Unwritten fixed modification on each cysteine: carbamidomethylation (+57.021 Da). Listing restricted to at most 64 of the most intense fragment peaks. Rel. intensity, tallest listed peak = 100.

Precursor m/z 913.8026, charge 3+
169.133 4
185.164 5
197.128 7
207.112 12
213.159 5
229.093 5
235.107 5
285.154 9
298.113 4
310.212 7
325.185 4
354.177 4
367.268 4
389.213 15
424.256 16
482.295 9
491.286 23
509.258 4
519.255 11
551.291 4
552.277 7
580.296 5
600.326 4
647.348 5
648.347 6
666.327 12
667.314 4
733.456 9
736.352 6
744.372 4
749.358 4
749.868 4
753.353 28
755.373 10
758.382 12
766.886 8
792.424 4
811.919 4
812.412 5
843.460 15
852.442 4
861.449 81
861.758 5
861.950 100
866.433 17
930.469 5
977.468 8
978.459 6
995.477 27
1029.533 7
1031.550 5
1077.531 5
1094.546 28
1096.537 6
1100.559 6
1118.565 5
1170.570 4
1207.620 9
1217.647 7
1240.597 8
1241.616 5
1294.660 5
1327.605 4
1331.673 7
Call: SFGGK[Acetyl]KPVSTSVNNSLVELSNYNQK
Match confidence: 85%
Lower-ranked matches: SFGGKK[Acetyl]PVSTSVNNSLVELSNYNQK (confidence 5%)
Localization is not certain.
PTMs: acetylation on K5
Formula: C119H191N33O41
Precursor mass error: -0.6 ppm
Backbone bonds with an ion: 13 of 24
Neutral mass: 2738.386 Da
Order not shown by the fragments: S1-F2, G3-K5, P7-T10, S11-V12, S20-N21, N23-K25
Annotation under the best match:
m/z 1094.546: y9
m/z 753.353: y6
m/z 995.477: y8
m/z 866.433: y7
m/z 389.213: y3
m/z 207.112: a2
m/z 519.255: b5
m/z 1207.620: y10
m/z 285.154: int. GGK[Acetyl]
m/z 766.886: b15(2+)
m/z 977.468: y8-H2O
m/z 1217.647: b12
m/z 552.277: y4
m/z 197.128: int. PV
m/z 978.459: y8-NH3
m/z 1100.559: b11-H2O
m/z 1031.550: b10
m/z 213.159: int. LV
m/z 235.107: b2
m/z 185.164: int. LV-CO
m/z 229.093: int. NN
m/z 647.348: b6
m/z 1294.660: y11
m/z 169.133: int. PV-CO
m/z 600.326: b12-H2O(2+)

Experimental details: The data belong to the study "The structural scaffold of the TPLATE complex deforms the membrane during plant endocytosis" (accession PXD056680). Species of origin: Arabidopsis thaliana. enzyme=trypsin.